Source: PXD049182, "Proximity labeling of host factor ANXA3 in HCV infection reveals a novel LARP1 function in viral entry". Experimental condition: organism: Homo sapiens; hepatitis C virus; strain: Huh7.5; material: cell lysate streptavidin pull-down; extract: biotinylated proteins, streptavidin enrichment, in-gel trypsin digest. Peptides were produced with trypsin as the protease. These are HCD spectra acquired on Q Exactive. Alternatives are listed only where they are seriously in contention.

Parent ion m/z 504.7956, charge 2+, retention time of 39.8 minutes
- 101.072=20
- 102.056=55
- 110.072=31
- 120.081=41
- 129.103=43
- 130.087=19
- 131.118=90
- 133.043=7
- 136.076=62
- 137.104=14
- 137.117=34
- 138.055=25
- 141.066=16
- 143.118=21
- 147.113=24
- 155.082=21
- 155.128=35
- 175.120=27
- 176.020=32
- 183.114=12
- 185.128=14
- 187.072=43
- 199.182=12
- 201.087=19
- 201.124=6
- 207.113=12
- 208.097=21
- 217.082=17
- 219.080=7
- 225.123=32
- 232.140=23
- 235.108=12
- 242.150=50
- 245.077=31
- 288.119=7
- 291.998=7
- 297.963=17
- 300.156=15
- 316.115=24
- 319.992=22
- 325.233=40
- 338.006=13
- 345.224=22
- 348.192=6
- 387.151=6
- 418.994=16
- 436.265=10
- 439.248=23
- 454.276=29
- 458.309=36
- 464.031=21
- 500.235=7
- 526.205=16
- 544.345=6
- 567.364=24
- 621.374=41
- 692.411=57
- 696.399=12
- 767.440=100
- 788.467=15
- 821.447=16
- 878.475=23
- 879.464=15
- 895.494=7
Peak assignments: y1 +K(+8) (155.13) | y3 +GL (325.23) | y4 +E (454.28) | y5 +I (567.36) | y6 +E (696.40) | y7 +A (767.44) | y8 +Q (895.49) | b2 +LQ (242.15) | y1-H2O (137.12) | y4-H2O (436.27) | y8-NH3 (878.48) | y8-H2O++ (439.25) | b2-NH3 (225.12) | internal IEG (300.16) | immonium Q (101.07) | immonium E (102.06)
Rank 1: LQAEIEGLK(+8), very strong
PTMs: a heavy SILAC label on K9
Chemical formula: C38[13C]6H77N9[15N]2O15
Calculated monoisotopic mass: 1007.5743 Da
Matched intensity: 32%
Backbone bonds with an ion: 7 of 8